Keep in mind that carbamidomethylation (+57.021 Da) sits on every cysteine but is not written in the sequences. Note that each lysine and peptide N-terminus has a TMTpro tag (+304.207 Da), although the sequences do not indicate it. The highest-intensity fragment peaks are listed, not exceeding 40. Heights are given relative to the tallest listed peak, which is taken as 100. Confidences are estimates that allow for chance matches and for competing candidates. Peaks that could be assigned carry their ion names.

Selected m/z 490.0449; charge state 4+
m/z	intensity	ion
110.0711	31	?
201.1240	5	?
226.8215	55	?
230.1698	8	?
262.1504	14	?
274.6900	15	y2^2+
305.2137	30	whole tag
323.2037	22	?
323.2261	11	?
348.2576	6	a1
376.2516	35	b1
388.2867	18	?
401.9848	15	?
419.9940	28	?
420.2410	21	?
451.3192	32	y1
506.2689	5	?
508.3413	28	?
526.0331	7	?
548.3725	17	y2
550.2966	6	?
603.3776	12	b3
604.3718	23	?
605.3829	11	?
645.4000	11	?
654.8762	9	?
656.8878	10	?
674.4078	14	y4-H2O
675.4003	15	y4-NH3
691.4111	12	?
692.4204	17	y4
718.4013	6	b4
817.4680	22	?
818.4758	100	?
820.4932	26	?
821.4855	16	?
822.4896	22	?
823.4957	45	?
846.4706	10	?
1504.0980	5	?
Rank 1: ALNDDKSGPK (secure, 99%)
Precursor error: +2.2 ppm
Matched intensity: 25%
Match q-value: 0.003
From protein: Predicted exonuclease of the beta-lactamase family (Bd2036, Q6MLH4)
Protein positions: 314-323
Protein's organism: Bdellovibrio bacteriovorus

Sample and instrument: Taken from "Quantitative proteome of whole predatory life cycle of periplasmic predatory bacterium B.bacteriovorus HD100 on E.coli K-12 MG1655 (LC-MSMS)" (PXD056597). Sampled organism(s): Bdellovibrio bacteriovorus HD100. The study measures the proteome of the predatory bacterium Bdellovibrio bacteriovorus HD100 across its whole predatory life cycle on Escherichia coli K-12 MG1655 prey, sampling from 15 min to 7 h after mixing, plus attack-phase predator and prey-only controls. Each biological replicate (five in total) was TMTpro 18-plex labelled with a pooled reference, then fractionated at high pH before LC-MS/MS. Sample conditions: strain: HD100 and K-12 MG1655; material: cell pellet; genotype: wild type; medium: Ca/HEPES buffer. The digest was prepared with trypsin. Acquired on Orbitrap Fusion Lumos.